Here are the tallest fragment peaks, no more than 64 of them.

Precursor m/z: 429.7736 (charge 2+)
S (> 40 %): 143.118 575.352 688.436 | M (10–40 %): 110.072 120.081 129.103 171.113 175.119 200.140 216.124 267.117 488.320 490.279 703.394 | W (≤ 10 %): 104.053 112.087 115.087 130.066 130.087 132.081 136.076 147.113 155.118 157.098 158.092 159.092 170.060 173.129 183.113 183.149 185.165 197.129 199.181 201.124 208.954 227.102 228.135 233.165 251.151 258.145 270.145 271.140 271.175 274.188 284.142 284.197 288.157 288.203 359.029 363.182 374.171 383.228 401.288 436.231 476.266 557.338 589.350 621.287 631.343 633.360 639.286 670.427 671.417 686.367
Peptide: AVLSSLIR
ID confidence: firm, 99%
Theoretical neutral mass: 857.5335 Da; Intensity explained: 58%; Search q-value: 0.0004; From protein: Uncharacterized protein (Tb08.29H22.720, Q57VZ9); Position in protein: 818-825; Order not shown by the fragments: A1-V2
Peaks accounted for:
175.119,y1+
288.203,y2+
401.288,y3+
488.320,y4+
575.352,y5+
688.436,y6+
171.113,b2+
284.197,b3+
158.092,y1-NH3+
271.175,y2-NH3+
557.338,y5-H2O+
670.427,y6-H2O+
671.417,y6-NH3+
143.118,a2+
173.129,LS-CO internal
183.113,LS-H2O internal
201.124,LS internal
270.145,LSS-H2O internal
288.157,LSS internal
112.087,R-NH3 immonium

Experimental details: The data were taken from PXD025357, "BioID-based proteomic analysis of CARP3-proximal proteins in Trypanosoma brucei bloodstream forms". Sample origin: Trypanosoma brucei. Sample details: material: cells; time: bloodstream form. Cleaved with trypsin. Mass spectrometer: Q Exactive. Fragment peaks have been charge-reduced to 1+ wherever their charge could be determined.